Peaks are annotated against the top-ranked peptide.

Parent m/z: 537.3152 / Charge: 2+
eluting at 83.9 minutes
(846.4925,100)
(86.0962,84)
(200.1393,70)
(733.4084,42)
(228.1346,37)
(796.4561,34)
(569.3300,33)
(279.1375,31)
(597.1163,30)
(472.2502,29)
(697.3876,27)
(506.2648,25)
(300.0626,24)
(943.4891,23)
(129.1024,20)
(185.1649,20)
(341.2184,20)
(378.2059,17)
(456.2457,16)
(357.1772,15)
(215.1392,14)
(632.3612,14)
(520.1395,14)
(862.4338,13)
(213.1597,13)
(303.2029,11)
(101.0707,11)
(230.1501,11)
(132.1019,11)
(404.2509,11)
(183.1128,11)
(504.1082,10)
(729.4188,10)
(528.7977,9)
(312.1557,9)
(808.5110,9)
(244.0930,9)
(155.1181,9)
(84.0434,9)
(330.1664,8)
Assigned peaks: 303.20 (y3), 404.25 (y4), 632.36 (y6), 733.41 (y7), 846.49 (y8), 228.13 (b2), 341.22 (b3), 200.14 (a2), 528.80 (precursor-NH3²⁺), 215.14 (int(LT)), 230.15 (int(TK)), 312.16 (int(LTD-H2O)), 330.17 (int(LTD)), 86.10 (imm(L/I))
Ranking:
  NILTDITKGV, probability 99%
Formula: C47H84N12O16
Error: +2.8 ppm
Backbone bonds with an ion: 5 of 9
Protein match: Elongation factor 2 (EEF2, P13639)
Residues: 660-669
Organism: Homo sapiens
Stretches of unproven order: N1-I2, D5-I6, K8-V10
Looks chimeric with: VLQDIQVM[+15.9949]L, 2+, precursor 537.80. Ions: 132.10 (y1), 213.16 (b2), 279.14 (y2), 378.21 (y3), 456.25 (b4), 506.26 (y4), 569.33 (b5), 697.39 (b6), 796.46 (b7), 862.43 (y7), 943.49 (b8)

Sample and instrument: This one is from Homo sapiens. Sample conditions: run type: fraction series; strain: SK-N-MC expressing HLA-A*02:01; material: cells; health: Ewing sarcoma; treatment: untreated; extract: HLA class I peptides (bb7.2 immunoprecipitation); fraction: 4. Enzyme: none (no digestion step). Data were collected on Orbitrap Fusion.